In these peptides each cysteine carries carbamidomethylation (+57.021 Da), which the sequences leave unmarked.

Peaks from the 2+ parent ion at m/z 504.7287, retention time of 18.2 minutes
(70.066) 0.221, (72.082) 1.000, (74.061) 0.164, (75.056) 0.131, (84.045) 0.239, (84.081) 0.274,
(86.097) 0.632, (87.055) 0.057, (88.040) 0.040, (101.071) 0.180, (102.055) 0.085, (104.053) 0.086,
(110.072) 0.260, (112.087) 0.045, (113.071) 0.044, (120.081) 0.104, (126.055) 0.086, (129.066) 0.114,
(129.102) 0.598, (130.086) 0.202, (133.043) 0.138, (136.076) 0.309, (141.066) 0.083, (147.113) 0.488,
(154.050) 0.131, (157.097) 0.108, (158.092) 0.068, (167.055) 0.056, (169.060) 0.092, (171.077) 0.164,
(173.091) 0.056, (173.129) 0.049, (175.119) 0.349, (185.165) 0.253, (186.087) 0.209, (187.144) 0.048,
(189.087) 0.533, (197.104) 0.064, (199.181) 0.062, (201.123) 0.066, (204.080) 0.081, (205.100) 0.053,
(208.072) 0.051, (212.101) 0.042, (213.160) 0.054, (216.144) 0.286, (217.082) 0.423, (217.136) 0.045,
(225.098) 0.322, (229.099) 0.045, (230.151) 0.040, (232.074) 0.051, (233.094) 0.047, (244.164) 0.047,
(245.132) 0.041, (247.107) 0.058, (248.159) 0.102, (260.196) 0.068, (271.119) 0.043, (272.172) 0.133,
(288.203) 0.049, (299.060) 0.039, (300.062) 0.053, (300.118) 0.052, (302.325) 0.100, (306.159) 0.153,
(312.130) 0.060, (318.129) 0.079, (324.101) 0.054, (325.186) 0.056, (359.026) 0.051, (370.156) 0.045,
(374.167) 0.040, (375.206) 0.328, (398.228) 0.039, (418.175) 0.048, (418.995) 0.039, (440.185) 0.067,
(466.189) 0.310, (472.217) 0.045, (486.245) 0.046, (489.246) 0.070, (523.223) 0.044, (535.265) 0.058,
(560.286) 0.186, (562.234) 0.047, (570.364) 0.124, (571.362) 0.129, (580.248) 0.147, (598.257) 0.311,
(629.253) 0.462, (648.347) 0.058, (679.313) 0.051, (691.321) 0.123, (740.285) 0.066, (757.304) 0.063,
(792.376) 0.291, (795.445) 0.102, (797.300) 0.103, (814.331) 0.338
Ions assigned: 147.113 [y1], 375.206 [y3], 489.246 [y4], 560.286 [y5], 691.321 [y6], 792.376 [y7], 217.082 [b2], 318.129 [b3], 129.102 [y1-H2O], 130.086 [y1-NH3], 472.217 [y4-NH3], 300.118 [b3-H2O], 189.087 [a2], 418.175 [int. TMAN], 70.066 [imm P], 74.061 [imm T], 84.045 [imm E-H2O], 84.081 [imm K-NH3], 87.055 [imm N], 102.055 [imm E], 104.053 [imm M]
Ranked matches:
1. SETMANPMK: firm, 99%
Modified residues: none
Calculated mass: 1007.4416 Da
Bonds covered: 6 of 8
Measured neutral mass: 1007.443 Da
Probable co-eluting peptide: SHSQTGVGQYCMR (3+), giving 175.119 [y1], 225.098 [b2], 306.159 [y2], 312.130 [b3], 440.185 [b4], 466.189 [y3], 598.257 [b6], 629.253 [y4], 814.331 [y6]

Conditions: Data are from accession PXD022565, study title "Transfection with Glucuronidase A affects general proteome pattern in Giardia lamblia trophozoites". Sample origin: Giardia duodenalis assemblage B. Recorded for this sample: strain: WBC6; material: trophozoites; genotype: wild type (untransfected); medium: modified TYI-S-33. Digest: trypsin. Run on Q Exactive HF, fragmented with HCD.